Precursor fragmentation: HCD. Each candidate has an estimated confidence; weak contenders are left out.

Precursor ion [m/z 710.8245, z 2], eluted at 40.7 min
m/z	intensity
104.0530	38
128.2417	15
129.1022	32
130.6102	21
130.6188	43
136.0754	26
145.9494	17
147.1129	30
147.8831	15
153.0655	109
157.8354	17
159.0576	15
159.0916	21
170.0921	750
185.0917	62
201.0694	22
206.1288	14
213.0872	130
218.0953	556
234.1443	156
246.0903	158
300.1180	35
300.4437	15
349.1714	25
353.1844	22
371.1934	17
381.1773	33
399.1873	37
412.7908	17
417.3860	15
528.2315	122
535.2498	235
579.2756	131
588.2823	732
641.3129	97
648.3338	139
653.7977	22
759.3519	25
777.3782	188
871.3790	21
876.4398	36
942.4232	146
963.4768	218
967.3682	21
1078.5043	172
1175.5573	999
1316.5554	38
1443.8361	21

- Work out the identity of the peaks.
  147.1129  y1 +K
234.1443  y2 +S
349.1714  y3 +D
535.2498  y4 +W
648.3338  y5 +I
777.3782  y6 +E
876.4398  y7 +V
963.4768  y8 +S
1078.5043  y9 +D
1175.5573  y10 +P
588.2823  y10++
653.7977  y11++ +M
246.0903  b2 +NM
129.1022  y1-H2O
579.2756  y10-H2O++
218.0953  a2
185.0917  int PD-CO
213.0872  int PD
300.1180  int PDS
399.1873  int PDSV
528.2315  int PDSVE
641.3129  int PDSVEI
104.0530  Imm-M
159.0916  Imm-W

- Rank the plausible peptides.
  NMPDSVEIWDSK (99%)

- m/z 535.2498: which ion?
  The m/z 535.2498 peak is y4, meaning the last 4 residues (WDSK), charge 1+.

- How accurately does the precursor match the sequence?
  Compared with the calculated m/z (710.8243), the error amounts to +0.3 ppm.